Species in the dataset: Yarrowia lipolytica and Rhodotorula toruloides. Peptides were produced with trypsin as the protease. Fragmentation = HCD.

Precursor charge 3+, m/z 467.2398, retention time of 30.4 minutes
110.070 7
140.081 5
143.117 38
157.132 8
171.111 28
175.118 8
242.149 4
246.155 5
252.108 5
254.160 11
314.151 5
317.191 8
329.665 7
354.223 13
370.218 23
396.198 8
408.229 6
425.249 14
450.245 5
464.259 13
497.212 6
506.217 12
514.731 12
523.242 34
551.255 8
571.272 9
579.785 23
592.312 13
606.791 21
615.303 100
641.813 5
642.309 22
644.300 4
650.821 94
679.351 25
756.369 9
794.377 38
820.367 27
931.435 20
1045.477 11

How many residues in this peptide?
Residues: 13.

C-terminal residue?
Arginine, R.

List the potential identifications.
VAALNHDSQFAAR (prob. 99%)

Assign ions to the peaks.
110.070 = H immonium; 143.117 = a(2); 171.111 = b(2); 175.118 = y(1); 242.149 = b(3); 246.155 = y(2); 252.108 = internal NH; 317.191 = y(3); 464.259 = y(4); 514.731 = y(9)-NH3^2; 523.242 = y(9)^2; 571.272 = y(10)-NH3^2; 579.785 = y(10)^2; 592.312 = y(5); 606.791 = y(11)-NH3^2; 615.303 = y(11)^2; 641.813 = y(12)-H2O^2; 642.309 = y(12)-NH3^2; 650.821 = y(12)^2; 679.351 = y(6); 794.377 = y(7); 931.435 = y(8); 1045.477 = y(9)

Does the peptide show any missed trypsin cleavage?
It has none.

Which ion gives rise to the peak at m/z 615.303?
m/z 615.303 is identified as y(11)^2, representing the last 11 residues (ALNHDSQFAAR), charge 2+.